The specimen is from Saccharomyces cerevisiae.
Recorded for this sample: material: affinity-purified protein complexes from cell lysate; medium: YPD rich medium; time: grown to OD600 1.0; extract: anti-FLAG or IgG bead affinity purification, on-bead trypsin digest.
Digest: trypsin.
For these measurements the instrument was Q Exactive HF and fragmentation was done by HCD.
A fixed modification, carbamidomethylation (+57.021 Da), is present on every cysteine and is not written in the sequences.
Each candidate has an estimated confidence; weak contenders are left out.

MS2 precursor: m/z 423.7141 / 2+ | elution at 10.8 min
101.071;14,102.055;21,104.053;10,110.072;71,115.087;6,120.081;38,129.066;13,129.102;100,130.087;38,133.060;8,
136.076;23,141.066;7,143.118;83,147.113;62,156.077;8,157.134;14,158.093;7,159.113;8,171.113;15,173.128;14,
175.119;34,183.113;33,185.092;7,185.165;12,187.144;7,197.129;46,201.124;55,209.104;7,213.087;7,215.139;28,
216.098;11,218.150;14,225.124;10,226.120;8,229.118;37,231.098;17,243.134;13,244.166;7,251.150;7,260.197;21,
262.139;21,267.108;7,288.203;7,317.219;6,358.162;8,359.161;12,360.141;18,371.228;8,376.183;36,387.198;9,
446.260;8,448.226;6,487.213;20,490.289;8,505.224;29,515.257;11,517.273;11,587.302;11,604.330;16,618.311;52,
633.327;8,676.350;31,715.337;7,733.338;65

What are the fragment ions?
{"147.113": "y1 +K", "262.139": "y2 +D", "376.183": "y3 +N", "505.224": "y4 +E", "618.311": "y5 +I", "733.338": "y6 +D", "229.118": "b2 +LD", "129.102": "y1-H2O", "130.087": "y1-NH3", "359.161": "y3-NH3", "487.213": "y4-H2O", "358.162": "y6-H2O^2+", "201.124": "a2", "102.055": "immonium E"}

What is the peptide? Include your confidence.
LDIENDK
Probability: 99%
Next best: none found

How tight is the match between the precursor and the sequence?
The m/z calculates to 423.7138, so the error is +0.7 ppm.

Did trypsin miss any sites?
Zero.